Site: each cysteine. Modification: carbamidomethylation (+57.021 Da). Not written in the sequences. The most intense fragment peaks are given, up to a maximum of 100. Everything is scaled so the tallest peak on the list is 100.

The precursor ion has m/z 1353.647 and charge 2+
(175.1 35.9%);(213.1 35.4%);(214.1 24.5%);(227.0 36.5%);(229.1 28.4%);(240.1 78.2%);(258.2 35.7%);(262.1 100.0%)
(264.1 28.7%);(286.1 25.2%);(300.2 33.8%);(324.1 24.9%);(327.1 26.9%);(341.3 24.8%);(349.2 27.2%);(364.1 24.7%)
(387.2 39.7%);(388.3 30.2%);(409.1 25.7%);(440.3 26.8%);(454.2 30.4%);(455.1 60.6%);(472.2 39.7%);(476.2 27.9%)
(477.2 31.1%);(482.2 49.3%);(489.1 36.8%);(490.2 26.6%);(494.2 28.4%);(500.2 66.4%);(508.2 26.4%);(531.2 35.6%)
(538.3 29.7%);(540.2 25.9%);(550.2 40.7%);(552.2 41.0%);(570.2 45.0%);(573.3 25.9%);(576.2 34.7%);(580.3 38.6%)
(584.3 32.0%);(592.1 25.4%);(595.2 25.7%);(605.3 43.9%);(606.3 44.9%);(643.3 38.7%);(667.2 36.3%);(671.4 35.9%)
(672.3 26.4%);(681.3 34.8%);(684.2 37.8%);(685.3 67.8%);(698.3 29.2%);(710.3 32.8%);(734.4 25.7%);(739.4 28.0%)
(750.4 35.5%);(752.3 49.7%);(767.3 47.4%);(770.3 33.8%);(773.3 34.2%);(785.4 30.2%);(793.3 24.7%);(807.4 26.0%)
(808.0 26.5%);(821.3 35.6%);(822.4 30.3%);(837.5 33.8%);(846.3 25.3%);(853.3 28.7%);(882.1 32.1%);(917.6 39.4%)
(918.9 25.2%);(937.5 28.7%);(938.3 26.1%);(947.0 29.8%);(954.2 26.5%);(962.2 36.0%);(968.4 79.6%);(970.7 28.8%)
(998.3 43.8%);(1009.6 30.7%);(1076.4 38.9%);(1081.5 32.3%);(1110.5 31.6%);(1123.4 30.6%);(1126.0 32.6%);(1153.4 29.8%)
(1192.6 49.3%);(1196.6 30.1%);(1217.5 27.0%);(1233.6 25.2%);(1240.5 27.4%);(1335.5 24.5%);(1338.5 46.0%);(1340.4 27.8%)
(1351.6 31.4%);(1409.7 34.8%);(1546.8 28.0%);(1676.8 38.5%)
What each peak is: 240.1 b2-H2O+; 258.2 b2+; 262.1 y2+; 387.2 b3+; 472.2 a4+; 476.2 y4+; 482.2 b4-H2O+; 500.2 b4+; 605.3 y5+; 698.3 a6+; 734.4 y6-H2O+; 752.3 y6+; 937.5 b8-NH3+; 968.4 y8+; 1081.5 y9+; 1338.5 y11+; 1409.7 y12+
Interpretation: EKELPELDDDLAQEISEFETIDK - 99%
Cleavages seen: 11 of 22 | Source protein: Trigger factor (tig, Q118P4) | Position in protein: 257-279 | Measured neutral mass: 2705.279 Da

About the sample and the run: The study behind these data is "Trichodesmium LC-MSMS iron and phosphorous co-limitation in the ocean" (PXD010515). The biological material was derived from Trichodesmium erythraeum IMS101. Experimental condition: strain: IMS101. The proteins had been digested by trypsin. Instrument: Orbitrap Fusion. Fragment masses are of low resolution, good to about 0.5 m/z.